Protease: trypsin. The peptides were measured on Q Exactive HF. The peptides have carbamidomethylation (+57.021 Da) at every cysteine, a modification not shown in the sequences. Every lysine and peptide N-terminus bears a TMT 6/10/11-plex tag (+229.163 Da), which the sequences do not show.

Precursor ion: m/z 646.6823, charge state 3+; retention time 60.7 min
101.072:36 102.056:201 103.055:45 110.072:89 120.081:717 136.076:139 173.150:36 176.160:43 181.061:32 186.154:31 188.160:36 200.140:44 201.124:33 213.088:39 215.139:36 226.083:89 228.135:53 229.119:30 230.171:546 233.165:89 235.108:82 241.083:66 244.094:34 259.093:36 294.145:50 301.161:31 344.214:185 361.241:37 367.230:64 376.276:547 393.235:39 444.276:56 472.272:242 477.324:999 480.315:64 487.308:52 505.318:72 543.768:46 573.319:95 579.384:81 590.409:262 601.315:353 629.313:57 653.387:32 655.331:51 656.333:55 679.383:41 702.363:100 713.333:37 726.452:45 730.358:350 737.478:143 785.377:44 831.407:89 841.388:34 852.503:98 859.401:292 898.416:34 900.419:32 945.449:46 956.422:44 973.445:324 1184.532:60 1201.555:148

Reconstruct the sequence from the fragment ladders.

Charge 3+ and m/z 646.6823 put the neutral mass of the precursor at 1937.025 Da.

Reading the y ions from the C-terminus, with water plus a proton (19.018) as the start:
y1 376.276: +357.258 = K(+229.16)
y2 477.324: +101.048 = T
y3 590.409: +113.085 = L/I
y4 737.478: +147.069 = F
y5 852.503: +115.025 = D
Step from the final y ion to the whole peptide (MH+): 1085.53 = an unassigned stretch

Beginning at a proton (1.007), read the b ions from the N-terminus:
b1 344.214: +343.207 = N with the terminal +229.16
b2 472.272: +128.058 = Q
b3 601.315: +129.043 = E
b4 730.358: +129.043 = E
b5 859.401: +129.043 = E
b6 973.445: +114.044 = N
b8 1201.555: +228.110 = a gap that could be D + L/I, or E + V, or M + P

b 973.445 plus y 852.503 differs from the neutral mass plus two protons by 113.09 = L/I

The peptide matched here is NQEEENLDFITK; its mass is calculated as 1937.015 Da. The masses do not tell L from I, so that choice is not read from the ladders.

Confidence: almost certain, 99%
Peak labels: 101.072 [imm Q], 102.056 [imm E], 120.081 [imm F], 200.140 [NL-CO internal], 201.124 [LD-CO internal], 215.139 [IT internal], 226.083 [EN-H2O internal], 228.135 [NL internal], 229.119 [LD internal], 230.171 [whole tag], 241.083 [EE-H2O internal], 244.094 [EN internal], 259.093 [EE internal], 344.214 [b1], 376.276 [y1], 444.276 [a2], 472.272 [b2], 477.324 [y2], 573.319 [a3], 590.409 [y3], 601.315 [b3], 702.363 [a4], 713.333 [b4-NH3], 730.358 [b4], 737.478 [y4], 831.407 [a5], 841.388 [b5-H2O], 852.503 [y5], 859.401 [b5], 945.449 [a6], 956.422 [b6-NH3], 973.445 [b6], 1184.532 [b8-NH3], 1201.555 [b8]